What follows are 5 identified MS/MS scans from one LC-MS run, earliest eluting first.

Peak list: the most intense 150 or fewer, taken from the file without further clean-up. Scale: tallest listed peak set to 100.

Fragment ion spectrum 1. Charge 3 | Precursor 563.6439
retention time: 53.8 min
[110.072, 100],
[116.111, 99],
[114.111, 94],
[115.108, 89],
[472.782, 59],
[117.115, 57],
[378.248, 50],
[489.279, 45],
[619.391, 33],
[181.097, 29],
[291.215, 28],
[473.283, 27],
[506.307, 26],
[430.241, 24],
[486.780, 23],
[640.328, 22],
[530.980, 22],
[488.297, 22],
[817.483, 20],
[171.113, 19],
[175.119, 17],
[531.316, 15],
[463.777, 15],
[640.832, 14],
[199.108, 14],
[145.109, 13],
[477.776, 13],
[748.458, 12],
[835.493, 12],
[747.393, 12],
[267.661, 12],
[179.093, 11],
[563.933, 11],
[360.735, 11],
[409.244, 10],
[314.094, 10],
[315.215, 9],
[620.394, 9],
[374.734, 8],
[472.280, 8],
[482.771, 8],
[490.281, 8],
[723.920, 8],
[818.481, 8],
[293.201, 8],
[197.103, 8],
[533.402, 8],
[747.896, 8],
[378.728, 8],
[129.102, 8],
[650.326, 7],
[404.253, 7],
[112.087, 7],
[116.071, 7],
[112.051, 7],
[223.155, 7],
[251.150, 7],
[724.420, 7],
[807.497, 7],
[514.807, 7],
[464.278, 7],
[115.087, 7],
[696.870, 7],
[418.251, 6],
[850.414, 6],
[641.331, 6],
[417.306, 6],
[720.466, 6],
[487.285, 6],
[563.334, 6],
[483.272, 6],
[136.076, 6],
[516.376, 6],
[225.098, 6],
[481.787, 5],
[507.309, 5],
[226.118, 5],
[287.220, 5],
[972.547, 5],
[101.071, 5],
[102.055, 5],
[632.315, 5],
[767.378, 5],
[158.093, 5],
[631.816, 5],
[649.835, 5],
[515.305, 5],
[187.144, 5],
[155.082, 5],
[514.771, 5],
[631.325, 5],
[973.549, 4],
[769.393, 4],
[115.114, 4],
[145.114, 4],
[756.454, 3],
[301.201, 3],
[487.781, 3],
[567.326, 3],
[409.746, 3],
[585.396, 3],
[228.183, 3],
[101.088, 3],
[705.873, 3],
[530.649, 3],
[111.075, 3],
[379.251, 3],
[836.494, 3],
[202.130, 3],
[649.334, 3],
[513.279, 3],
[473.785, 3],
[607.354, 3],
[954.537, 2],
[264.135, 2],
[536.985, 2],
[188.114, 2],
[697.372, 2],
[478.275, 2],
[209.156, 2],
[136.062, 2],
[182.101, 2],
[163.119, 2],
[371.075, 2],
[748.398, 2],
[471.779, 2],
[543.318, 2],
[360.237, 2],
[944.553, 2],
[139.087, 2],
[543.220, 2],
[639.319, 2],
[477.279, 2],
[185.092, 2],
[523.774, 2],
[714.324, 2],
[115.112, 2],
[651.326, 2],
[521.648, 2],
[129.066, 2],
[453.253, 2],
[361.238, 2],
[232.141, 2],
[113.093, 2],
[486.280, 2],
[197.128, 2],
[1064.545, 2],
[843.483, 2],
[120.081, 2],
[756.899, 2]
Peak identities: immonium Q at 101.071, immonium H at 110.072, immonium H M+1 at 111.075, reporter ion at 114.111, reporter ion at 115.108, reporter ion at 115.112, reporter ion at 115.114, reporter ion at 116.111, reporter ion at 117.115, immonium Y at 136.076, cleaved tag at 145.109, SH-CO internal at 197.103, b1++ at 209.156, HI-CO internal at 223.155, SH internal at 225.098, HI internal at 251.150, y1 at 291.215, b3-H3PO4++ at 293.201, y2-H2O at 360.237, b4-H3PO4++ at 374.734, y2 at 378.248, y5++ at 378.728, y2 M+1 at 379.251, b1 at 417.306, b5-H3PO4++ at 418.251, b6-H3PO4++ at 486.780, b6-H3PO4++ M+1 at 487.285, y3-H2O at 488.297, y3-NH3 at 489.279, y3-NH3 M+1 at 490.281, y3 at 506.307, y3 M+1 at 507.309, b2 at 516.376, prec-H3PO4+++ at 530.980, prec-H3PO4+++ M+1 at 531.316, b7-H3PO4++ at 543.318, b3-H3PO4 at 585.396, b8-H3PO4++ at 607.354, y4 at 619.391, y4 M+1 at 620.394, b4-H3PO4 at 748.458, y5 at 756.454, b5-H3PO4 at 835.493, b5-H3PO4 M+1 at 836.494, y6 at 843.483, b6-H3PO4 at 972.547, b6-H3PO4 M+1 at 973.549
Assignment: [+144.1021]-K[+144.1021]VS[+79.9663]YSHIQSK[+144.1021], probability 0.99
Matched intensity: 56%; Bonds covered: 8 of 9; Measured neutral mass: 1687.910 Da

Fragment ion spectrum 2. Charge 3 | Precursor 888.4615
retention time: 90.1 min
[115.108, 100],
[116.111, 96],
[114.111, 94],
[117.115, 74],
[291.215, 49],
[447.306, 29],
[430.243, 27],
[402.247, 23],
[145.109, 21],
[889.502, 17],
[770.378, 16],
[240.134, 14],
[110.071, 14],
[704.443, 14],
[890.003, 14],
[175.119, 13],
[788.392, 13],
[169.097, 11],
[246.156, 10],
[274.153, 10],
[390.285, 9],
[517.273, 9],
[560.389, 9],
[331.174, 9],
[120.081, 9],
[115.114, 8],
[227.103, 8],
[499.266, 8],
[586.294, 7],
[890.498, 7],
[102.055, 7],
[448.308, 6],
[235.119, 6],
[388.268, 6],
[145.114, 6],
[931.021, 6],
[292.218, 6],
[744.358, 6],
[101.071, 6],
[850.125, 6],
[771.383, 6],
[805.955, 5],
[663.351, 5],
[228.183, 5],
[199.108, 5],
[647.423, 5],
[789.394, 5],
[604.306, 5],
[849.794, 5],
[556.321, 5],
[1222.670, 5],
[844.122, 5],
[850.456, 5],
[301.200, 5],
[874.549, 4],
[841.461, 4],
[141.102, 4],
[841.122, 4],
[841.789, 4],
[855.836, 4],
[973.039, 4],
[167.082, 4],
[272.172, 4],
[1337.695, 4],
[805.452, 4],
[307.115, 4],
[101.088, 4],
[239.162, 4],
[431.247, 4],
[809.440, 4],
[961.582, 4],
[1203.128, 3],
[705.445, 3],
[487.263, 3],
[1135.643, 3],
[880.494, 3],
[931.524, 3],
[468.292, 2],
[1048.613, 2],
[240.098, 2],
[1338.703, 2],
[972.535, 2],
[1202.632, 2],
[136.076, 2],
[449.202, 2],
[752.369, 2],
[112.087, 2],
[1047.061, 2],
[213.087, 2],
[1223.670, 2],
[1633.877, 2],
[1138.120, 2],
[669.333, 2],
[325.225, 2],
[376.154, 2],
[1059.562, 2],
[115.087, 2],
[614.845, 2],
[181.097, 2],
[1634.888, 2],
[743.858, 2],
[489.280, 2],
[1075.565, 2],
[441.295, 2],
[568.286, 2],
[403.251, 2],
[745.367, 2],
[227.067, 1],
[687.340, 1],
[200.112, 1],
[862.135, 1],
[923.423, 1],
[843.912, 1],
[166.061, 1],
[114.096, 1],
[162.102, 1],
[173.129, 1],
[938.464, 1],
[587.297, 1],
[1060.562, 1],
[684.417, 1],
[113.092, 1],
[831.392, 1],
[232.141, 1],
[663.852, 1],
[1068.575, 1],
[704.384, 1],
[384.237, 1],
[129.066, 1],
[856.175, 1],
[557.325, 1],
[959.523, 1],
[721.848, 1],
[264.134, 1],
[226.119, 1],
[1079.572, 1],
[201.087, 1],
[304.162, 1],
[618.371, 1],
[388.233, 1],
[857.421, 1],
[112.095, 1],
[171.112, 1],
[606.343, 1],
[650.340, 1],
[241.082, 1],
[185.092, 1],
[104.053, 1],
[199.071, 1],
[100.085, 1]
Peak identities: immonium E at 102.055, reporter ion at 114.111, reporter ion at 115.108, reporter ion at 115.114, reporter ion at 116.111, reporter ion at 117.115, PA-CO internal at 141.102, cleaved tag at 145.109, PA internal at 169.097, GL internal at 171.112, a1 at 246.156, b1 at 274.153, y1 at 291.215, y1 M+1 at 292.218, b2 at 331.174, K[+144.1021]D internal at 388.233, y2 at 390.285, a3 at 402.247, a3 M+1 at 403.251, b3 at 430.243, b3 M+1 at 431.247, PAK[+144.1021] internal at 441.295, y3 at 447.306, y3 M+1 at 448.308, a4 at 489.280, b4-H2O at 499.266, b4 at 517.273, PAK[+144.1021]D internal at 556.321, PAK[+144.1021]D internal M+1 at 557.325, y4 at 560.389, b5-H2O at 586.294, b5-H2O M+1 at 587.297, b5 at 604.306, b10-H3PO4++ at 614.845, y5 at 647.423, b6-H2O at 687.340, y6 at 704.443, y6 M+1 at 705.445, b7-H3PO4 at 788.392, b7-H3PO4 M+1 at 789.394, y14++ at 805.452, y14++ M+1 at 805.955, y8 at 874.549, y16-H2O++ at 880.494, y17-H3PO4++ at 931.021, y17-H3PO4++ M+1 at 931.524, y9 at 961.582, y10 at 1048.613, y20-H3PO4++ at 1068.575, y11 at 1135.643, y12 at 1222.670, y12 M+1 at 1223.670, y13 at 1337.695, y13 M+1 at 1338.703
Assignment: [+144.1021]-EGVSSTT[+79.9663]PAK[+144.1021]DSSSSGLGSIGVK[+144.1021], probability 0.85
Matched intensity: 69%; Bonds covered: 18 of 22; Measured neutral mass: 2662.363 Da

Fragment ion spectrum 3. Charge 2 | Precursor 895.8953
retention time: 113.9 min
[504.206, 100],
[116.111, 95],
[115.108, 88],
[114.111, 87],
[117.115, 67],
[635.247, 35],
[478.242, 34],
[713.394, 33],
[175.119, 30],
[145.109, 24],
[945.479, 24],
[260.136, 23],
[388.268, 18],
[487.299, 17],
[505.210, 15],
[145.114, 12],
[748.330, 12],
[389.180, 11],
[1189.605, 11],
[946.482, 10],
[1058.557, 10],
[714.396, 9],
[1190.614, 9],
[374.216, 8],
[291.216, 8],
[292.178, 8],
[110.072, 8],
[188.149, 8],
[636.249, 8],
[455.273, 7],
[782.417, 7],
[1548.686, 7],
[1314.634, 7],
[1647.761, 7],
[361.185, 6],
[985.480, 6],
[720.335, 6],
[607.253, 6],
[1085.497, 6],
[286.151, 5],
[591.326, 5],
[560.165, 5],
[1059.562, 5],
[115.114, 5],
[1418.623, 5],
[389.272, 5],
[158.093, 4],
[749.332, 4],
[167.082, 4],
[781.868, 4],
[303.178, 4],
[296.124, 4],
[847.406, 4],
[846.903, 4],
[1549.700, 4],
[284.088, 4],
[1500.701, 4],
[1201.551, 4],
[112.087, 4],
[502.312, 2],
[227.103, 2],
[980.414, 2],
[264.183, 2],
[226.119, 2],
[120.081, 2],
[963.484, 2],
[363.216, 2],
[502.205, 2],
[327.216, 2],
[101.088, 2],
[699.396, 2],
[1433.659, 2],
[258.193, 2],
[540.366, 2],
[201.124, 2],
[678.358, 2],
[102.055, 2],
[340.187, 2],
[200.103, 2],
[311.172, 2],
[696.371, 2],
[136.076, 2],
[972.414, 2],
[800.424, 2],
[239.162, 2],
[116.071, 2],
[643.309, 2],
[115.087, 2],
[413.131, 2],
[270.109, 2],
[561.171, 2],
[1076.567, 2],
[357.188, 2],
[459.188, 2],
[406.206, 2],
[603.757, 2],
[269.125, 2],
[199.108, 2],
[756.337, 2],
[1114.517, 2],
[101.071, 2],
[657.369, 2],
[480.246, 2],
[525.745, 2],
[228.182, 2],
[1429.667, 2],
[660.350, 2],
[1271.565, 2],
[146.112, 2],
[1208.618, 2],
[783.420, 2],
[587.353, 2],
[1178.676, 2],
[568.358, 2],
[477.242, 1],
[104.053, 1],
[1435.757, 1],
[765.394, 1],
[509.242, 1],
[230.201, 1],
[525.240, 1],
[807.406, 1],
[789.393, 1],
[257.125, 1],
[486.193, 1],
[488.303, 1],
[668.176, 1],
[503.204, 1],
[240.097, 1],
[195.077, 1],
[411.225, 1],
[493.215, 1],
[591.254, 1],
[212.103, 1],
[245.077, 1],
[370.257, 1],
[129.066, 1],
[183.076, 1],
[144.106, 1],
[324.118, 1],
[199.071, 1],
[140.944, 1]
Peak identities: immonium Q at 101.071, immonium E at 102.055, immonium M at 104.053, immonium R-NH3 at 112.087, reporter ion at 114.111, reporter ion at 115.108, reporter ion at 115.114, reporter ion at 116.111, reporter ion at 117.115, immonium Y at 136.076, cleaved tag at 145.109, cleaved tag M+1 at 146.112, y1-NH3 at 158.093, y1 at 175.119, PE-CO internal at 199.108, AQ internal at 200.103, PE internal at 227.103, ED internal at 245.077, b1 at 260.136, y2-NH3 at 286.151, y2 at 303.178, PEL internal at 340.187, y3-NH3 at 357.188, a2 at 361.185, y3 at 374.216, b2 at 389.180, PELA internal at 411.225, b3-H2O at 486.193, y4 at 487.299, y4 M+1 at 488.303, b3 at 504.206, b3 M+1 at 505.210, a4 at 607.253, b4 at 635.247, b4 M+1 at 636.249, y6-NH3 at 696.371, y6 at 713.394, y6 M+1 at 714.396, a5 at 720.335, b5 at 748.330, b5 M+1 at 749.332, y7-H3PO4 at 782.417, y7-H3PO4 M+1 at 783.420, prec-H3PO4++ at 846.903, prec-H3PO4++ M+1 at 847.406, y8-H3PO4 at 945.479, y8-H3PO4 M+1 at 946.482, b7-H3PO4 at 980.414, y9-H3PO4 at 1058.557, y9-H3PO4 M+1 at 1059.562, y10-H3PO4 at 1189.605, y10-H3PO4 M+1 at 1190.614
Assignment: [+144.1021]-DEDMLYS[+79.9663]PELAQR, probability 0.99
Matched intensity: 74%; Bonds covered: 10 of 12; Measured neutral mass: 1789.776 Da

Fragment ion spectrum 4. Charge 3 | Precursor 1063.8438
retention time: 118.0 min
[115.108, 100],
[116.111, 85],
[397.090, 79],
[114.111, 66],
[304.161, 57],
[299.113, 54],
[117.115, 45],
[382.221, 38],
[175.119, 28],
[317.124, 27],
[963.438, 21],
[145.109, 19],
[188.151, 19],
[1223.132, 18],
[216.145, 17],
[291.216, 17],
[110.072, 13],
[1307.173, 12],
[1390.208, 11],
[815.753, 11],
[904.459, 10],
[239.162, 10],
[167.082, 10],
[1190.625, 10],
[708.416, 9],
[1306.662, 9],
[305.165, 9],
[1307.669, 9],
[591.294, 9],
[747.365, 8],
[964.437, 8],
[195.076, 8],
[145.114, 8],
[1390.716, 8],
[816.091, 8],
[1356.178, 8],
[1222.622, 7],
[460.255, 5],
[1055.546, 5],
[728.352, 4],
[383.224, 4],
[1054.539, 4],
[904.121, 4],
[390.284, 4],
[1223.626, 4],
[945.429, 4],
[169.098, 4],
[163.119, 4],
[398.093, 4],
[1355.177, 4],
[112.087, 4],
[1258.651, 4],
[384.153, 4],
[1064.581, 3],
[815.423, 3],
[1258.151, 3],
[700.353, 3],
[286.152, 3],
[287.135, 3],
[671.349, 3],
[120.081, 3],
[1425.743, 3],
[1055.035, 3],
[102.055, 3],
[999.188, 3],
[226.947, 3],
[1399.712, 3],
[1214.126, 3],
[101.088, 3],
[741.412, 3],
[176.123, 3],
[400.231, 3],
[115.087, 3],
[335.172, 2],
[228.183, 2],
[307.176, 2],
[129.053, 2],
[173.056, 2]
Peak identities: immonium E at 102.055, immonium R-NH3 at 112.087, reporter ion at 114.111, reporter ion at 115.108, reporter ion at 116.111, reporter ion at 117.115, cleaved tag at 145.109, y1 at 175.119, y1 M+1 at 176.123, a1 at 188.151, b1 at 216.145, y2-H2O at 286.152, y2-NH3 at 287.135, y2 at 304.161, y2 M+1 at 305.165, b3-H3PO4 at 382.221, b3-H3PO4 M+1 at 383.224, y7 at 747.365, y9-H2O at 945.429, y9 at 963.438, y9 M+1 at 964.437, y17++ at 1054.539, y17++ M+1 at 1055.035, y21-H3PO4++ at 1222.622, y21-H3PO4++ M+1 at 1223.132, y21-H3PO4++ M+2 at 1223.626, b21-H3PO4++ at 1258.151, b21-H3PO4++ M+1 at 1258.651
Assignment: [+144.1021]-APS[+79.9663]PAPAVS[+79.9663]PK[+144.1021]REVLYDSEGLSADER, probability 0.85
Matched intensity: 57%; Bonds covered: 6 of 25; Measured neutral mass: 3188.510 Da

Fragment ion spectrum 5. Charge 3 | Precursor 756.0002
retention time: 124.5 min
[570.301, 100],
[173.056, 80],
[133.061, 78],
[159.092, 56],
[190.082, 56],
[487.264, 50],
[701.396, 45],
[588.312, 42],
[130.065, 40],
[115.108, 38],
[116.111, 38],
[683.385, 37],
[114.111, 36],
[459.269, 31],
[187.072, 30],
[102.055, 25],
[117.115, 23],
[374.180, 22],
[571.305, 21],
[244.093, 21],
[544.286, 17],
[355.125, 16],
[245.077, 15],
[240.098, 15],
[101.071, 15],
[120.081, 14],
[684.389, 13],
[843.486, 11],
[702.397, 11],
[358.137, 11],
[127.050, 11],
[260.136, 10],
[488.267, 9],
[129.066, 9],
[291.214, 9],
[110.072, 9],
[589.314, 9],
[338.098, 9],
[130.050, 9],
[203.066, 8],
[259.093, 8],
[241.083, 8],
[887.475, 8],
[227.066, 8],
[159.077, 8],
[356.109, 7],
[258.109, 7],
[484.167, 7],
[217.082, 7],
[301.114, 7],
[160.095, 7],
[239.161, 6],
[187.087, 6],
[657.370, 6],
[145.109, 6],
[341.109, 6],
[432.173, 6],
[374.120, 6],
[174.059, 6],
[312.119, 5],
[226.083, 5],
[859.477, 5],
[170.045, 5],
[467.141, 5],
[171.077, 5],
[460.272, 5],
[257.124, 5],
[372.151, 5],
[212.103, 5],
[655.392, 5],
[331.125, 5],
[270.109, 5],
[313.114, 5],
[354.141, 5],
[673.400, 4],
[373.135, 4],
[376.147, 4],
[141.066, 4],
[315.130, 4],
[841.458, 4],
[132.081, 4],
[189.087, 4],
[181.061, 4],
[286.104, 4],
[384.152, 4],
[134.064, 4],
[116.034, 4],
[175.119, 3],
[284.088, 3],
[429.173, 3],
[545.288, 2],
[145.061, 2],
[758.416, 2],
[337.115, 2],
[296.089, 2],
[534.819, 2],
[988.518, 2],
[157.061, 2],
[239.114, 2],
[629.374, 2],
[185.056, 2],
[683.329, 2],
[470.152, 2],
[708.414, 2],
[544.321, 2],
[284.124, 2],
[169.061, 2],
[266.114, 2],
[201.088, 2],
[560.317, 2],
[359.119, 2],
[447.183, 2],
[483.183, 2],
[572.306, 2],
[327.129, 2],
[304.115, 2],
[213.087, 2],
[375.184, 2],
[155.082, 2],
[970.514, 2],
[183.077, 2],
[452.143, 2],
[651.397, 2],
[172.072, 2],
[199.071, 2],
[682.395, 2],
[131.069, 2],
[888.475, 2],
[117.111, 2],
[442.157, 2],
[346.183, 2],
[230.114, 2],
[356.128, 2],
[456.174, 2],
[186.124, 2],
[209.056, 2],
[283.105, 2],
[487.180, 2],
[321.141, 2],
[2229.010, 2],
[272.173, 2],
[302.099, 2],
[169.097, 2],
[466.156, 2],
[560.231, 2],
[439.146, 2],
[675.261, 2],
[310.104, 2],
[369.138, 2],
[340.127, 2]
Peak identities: immonium Q at 101.071, immonium E at 102.055, reporter ion at 114.111, reporter ion at 115.108, reporter ion at 116.111, reporter ion at 117.111, reporter ion at 117.115, AG internal at 129.066, y1 at 133.061, y1 M+1 at 134.064, cleaved tag at 145.109, GE-CO internal at 159.077, immonium W at 159.092, immonium W M+1 at 160.095, GE-H2O internal at 169.061, TS-H2O internal at 171.077, y2-H2O at 172.072, y2-NH3 at 173.056, y2-NH3 M+1 at 174.059, EA-H2O internal at 183.077, SD-H2O internal at 185.056, GE internal at 187.072, TS internal at 189.087, y2 at 190.082, EA internal at 201.088, SD internal at 203.066, DE-CO internal at 217.082, DE-H2O internal at 227.066, EAG-H2O internal at 240.098, EE-H2O internal at 241.083, DQ internal at 244.093, DE internal at 245.077, QQ internal at 257.124, EAG internal at 258.109, EE internal at 259.093, b1 at 260.136, TSD-H2O internal at 286.104, y3-H2O at 301.114, y3-NH3 at 302.099, TSD internal at 304.115, SDQ-H2O internal at 313.114, AGEG internal at 315.130, SDQ internal at 331.125, a2 at 346.183, QDE-H2O internal at 355.125, DEE-H2O internal at 356.109, QDE-H2O internal M+1 at 356.128, y4-H2O at 358.137, y4-NH3 at 359.119, DQQ internal at 372.151, QDE internal at 373.135, DEE internal at 374.120, b2 at 374.180, b2 M+1 at 375.184, y4 at 376.147, y5-H2O at 429.173, TSDQ internal at 432.173, y5 at 447.183, a3 at 459.269, a3 M+1 at 460.272, DQQD internal at 487.180, b3 at 487.264, b3 M+1 at 488.267, a4 at 560.317, b4-H2O at 570.301, b4-H2O M+1 at 571.305, b4-H2O M+2 at 572.306, b4 at 588.312, b4 M+1 at 589.314, a5 at 673.400, b5-H2O at 683.385, b5-H2O M+1 at 684.389, b5 at 701.396, b5 M+1 at 702.397, a6 at 859.477, b6 at 887.475, b6 M+1 at 888.475, b7-H2O at 970.514, b7 at 988.518
Assignment: [+144.1021]-DNLTLWTSDQQDEEAGEGN, probability 0.99
Matched intensity: 79%; Bonds covered: 11 of 18; Measured neutral mass: 2264.979 Da

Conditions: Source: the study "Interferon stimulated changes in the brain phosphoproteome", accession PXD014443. organism=Mus musculus. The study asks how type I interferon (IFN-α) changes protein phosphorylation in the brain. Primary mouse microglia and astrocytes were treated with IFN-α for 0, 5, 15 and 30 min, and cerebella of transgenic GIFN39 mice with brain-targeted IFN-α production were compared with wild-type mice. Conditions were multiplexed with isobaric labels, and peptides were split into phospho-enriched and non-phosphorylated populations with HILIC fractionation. Experimental condition: material: primary astrocytes; extract: singly phosphorylated peptides; fraction: 2. For digestion, trypsin was used. The instrument in this experiment was Q Exactive.